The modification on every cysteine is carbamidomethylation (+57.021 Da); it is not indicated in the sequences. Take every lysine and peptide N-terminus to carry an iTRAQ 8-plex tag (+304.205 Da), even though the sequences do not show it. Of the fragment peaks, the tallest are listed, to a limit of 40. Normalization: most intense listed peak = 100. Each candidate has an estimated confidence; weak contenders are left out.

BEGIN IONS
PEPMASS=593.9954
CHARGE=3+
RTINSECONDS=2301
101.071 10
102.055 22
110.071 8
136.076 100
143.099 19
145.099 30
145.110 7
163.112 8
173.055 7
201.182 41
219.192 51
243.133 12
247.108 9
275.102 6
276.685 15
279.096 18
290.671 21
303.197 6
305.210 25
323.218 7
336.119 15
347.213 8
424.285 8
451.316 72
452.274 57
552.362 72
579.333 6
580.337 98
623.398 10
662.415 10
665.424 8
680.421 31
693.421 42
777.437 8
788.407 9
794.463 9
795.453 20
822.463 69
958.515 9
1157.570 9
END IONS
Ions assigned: imm(Q) = 101.07; imm(E) = 102.06; imm(Y) = 136.08; internal DG = 173.06; internal LE = 243.13; y2^2+ = 276.69; internal YD = 279.10; y3-H2O^2+ = 303.20; tag ion = 305.21; internal YDG = 336.12; a1 = 424.29; y1 = 451.32; b1 = 452.27; y2 = 552.36; b2 = 580.34; y3 = 623.40; y4-H2O = 662.42; a3 = 665.42; y4 = 680.42; b3 = 693.42; y5-H2O = 777.44; a4 = 794.46; y5 = 795.45; b4 = 822.46; y6 = 958.52; b7 = 1157.57
Top hit: FQLEYDGATK
Posterior probability: 99%
Could also be: none
Chemical formula: C67[13C]14H126N18[15N]2O24
Mass error: -1.2 ppm
Share of listed intensity explained: 77%
Bonds covered: 9 of 9
Source protein: Protein singed (C7M84_000343, A0A3R7MF99)
Residues: 346-355
Taxon: Penaeus vannamei
Measured neutral mass: 1778.964 Da
Order not shown by the fragments: none

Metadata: The biological material was derived from Penaeus vannamei. Sample details: material: hepatopancreas; treatment: white spot syndrome virus infection; time: 12 h post infection. Proteins were proteolysed with trypsin. MS/MS acquired on Q Exactive HF.